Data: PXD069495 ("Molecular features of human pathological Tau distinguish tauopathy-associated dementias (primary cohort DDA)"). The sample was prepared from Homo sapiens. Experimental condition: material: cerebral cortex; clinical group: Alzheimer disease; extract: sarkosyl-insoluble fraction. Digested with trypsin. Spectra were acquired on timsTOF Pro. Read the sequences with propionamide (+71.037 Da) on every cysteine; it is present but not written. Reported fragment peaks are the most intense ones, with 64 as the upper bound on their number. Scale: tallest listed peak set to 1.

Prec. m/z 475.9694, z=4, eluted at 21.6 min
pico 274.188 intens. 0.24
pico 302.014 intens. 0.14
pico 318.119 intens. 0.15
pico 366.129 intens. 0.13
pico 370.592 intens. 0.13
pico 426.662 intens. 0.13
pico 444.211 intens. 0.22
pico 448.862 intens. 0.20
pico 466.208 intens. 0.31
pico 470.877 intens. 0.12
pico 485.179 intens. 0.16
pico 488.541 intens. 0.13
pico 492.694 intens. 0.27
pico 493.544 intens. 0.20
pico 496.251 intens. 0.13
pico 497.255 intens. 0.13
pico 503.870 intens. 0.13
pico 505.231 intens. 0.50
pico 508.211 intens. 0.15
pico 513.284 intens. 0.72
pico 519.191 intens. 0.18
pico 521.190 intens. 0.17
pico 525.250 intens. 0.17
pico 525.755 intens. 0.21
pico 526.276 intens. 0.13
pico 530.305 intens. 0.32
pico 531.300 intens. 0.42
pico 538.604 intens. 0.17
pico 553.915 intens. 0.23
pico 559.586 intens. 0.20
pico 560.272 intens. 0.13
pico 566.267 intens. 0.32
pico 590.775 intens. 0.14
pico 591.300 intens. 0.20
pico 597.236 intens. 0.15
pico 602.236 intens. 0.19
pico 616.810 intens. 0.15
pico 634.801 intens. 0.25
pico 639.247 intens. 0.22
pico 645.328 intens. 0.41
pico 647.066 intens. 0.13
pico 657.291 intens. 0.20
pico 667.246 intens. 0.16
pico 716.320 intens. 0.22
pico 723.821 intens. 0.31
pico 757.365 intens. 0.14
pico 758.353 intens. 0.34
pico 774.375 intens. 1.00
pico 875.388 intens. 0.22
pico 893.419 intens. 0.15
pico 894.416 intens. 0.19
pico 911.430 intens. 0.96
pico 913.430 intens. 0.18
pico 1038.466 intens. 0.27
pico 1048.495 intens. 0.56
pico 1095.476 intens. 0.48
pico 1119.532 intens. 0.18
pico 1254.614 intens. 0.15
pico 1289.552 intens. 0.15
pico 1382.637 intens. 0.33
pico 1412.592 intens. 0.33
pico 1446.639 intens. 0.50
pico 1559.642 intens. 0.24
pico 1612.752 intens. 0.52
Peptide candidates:
* [-17.0265]-QLVMNHM[+15.9949]HHEDQQVR - likely
* [-17.0265]-QLVM[+15.9949]NHMHHEDQQVR - unlikely
These differ only in where the modification sits.
Protein: V-type proton ATPase subunit H (ATP6V1H, Q9UI12); Protein positions: 435-449; Taxon: Homo sapiens; Precursor neutral mass: 1899.848 Da
Fragment ions (first sequence):
pico 274.188 intens. 0.24 <y_2>
pico 302.014 intens. 0.14 <?>
pico 318.119 intens. 0.15 <?>
pico 366.129 intens. 0.13 <?>
pico 370.592 intens. 0.13 <?>
pico 426.662 intens. 0.13 <?>
pico 444.211 intens. 0.22 <?>
pico 448.862 intens. 0.20 <?>
pico 466.208 intens. 0.31 <?>
pico 470.877 intens. 0.12 <?>
pico 485.179 intens. 0.16 <?>
pico 488.541 intens. 0.13 <?>
pico 492.694 intens. 0.27 <?>
pico 493.544 intens. 0.20 <?>
pico 496.251 intens. 0.13 <?>
pico 497.255 intens. 0.13 <?>
pico 503.870 intens. 0.13 <?>
pico 505.231 intens. 0.50 <?>
pico 508.211 intens. 0.15 <?>
pico 513.284 intens. 0.72 <y_4-NH3>
pico 519.191 intens. 0.18 <?>
pico 521.190 intens. 0.17 <?>
pico 525.250 intens. 0.17 <?>
pico 525.755 intens. 0.21 <?>
pico 526.276 intens. 0.13 <?>
pico 530.305 intens. 0.32 <y_4>
pico 531.300 intens. 0.42 <?>
pico 538.604 intens. 0.17 <?>
pico 553.915 intens. 0.23 <?>
pico 559.586 intens. 0.20 <y_13+++>
pico 560.272 intens. 0.13 <?>
pico 566.267 intens. 0.32 <?>
pico 590.775 intens. 0.14 <?>
pico 591.300 intens. 0.20 <?>
pico 597.236 intens. 0.15 <?>
pico 602.236 intens. 0.19 <?>
pico 616.810 intens. 0.15 <?>
pico 634.801 intens. 0.25 <?>
pico 639.247 intens. 0.22 <?>
pico 645.328 intens. 0.41 <y_5>
pico 647.066 intens. 0.13 <?>
pico 657.291 intens. 0.20 <?>
pico 667.246 intens. 0.16 <?>
pico 716.320 intens. 0.22 <?>
pico 723.821 intens. 0.31 <y_11++>
pico 757.365 intens. 0.14 <?>
pico 758.353 intens. 0.34 <?>
pico 774.375 intens. 1.00 <y_6>
pico 875.388 intens. 0.22 <?>
pico 893.419 intens. 0.15 <y_7-H2O>
pico 894.416 intens. 0.19 <y_7-NH3>
pico 911.430 intens. 0.96 <y_7>
pico 913.430 intens. 0.18 <?>
pico 1038.466 intens. 0.27 <?>
pico 1048.495 intens. 0.56 <y_8>
pico 1095.476 intens. 0.48 <?>
pico 1119.532 intens. 0.18 <?>
pico 1254.614 intens. 0.15 <?>
pico 1289.552 intens. 0.15 <?>
pico 1382.637 intens. 0.33 <y_11-CH4SO>
pico 1412.592 intens. 0.33 <?>
pico 1446.639 intens. 0.50 <y_11>
pico 1559.642 intens. 0.24 <?>
pico 1612.752 intens. 0.52 <y_13-CH4SO>